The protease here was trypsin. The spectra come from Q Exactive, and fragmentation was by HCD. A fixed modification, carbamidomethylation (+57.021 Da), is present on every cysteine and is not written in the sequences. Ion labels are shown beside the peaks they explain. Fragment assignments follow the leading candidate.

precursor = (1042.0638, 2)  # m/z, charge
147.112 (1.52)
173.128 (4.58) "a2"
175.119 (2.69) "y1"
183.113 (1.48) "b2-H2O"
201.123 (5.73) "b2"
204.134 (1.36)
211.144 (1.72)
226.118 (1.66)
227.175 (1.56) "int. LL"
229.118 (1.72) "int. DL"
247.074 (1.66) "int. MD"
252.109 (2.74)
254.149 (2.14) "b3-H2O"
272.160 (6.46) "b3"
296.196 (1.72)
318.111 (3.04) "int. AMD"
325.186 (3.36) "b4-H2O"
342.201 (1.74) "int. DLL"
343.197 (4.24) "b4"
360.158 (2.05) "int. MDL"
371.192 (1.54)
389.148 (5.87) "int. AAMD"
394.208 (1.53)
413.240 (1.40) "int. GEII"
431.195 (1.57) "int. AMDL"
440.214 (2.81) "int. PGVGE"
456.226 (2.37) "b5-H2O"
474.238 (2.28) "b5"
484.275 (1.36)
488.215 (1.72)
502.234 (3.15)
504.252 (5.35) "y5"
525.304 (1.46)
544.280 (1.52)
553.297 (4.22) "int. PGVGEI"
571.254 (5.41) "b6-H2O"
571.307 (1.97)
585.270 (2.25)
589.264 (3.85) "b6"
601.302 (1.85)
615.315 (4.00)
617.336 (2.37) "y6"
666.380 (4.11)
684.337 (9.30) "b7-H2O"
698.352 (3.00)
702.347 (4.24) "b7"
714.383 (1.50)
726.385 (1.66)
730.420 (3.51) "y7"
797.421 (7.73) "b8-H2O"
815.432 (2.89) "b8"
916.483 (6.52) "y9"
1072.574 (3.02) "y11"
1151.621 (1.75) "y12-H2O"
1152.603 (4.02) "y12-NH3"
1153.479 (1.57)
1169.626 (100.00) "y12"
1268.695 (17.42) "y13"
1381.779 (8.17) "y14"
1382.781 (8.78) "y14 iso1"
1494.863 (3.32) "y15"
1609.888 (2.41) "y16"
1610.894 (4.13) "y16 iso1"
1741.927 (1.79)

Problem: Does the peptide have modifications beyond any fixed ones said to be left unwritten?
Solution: The answer is no.

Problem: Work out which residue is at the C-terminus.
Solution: Arginine, symbol R.

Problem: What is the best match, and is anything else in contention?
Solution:
  TVAAMDLLVPGVGEIIGGSQR, 99%

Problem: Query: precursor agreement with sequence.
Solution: Using the theoretical m/z of 1042.0644, one obtains an error of -0.6 ppm.

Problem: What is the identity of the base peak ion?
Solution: m/z 1169.626 is due to y12, that is, the last 12 residues (PGVGEIIGGSQR), charge 1+.